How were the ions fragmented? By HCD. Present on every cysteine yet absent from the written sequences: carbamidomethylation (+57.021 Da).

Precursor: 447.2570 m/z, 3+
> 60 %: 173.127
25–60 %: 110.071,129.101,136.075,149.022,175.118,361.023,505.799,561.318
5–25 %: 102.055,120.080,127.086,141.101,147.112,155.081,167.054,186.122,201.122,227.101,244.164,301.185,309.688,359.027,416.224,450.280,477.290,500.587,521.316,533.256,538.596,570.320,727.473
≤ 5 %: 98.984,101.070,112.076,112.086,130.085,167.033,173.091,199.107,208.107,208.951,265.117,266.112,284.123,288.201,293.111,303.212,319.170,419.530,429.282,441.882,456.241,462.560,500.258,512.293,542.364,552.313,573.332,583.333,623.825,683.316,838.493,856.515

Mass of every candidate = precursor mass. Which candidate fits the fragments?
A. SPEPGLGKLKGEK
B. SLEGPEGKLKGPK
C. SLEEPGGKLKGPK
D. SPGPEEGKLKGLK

B = SLEGPEGKLKGPK. Looking at matched b and y ions, we get 1 for A, 12 for B, 10 for C and 1 for D.

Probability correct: 99%
Labelled peaks:
147.112	y1 +K
244.164	y2 +P
301.185	y3 +G
429.282	y4 +K
542.364	y5 +L
727.473	y7 +GK
856.515	y8 +E
477.290	y9(2+) +P
505.799	y10(2+) +G
570.320	y11(2+) +E
201.122	b2 +SL
456.241	b9(2+)
129.101	y1-18
130.085	y1-17
561.318	y11-18(2+)
173.127	a2
266.112	internal-EGP-18
284.123	internal-EGP
102.055	imm E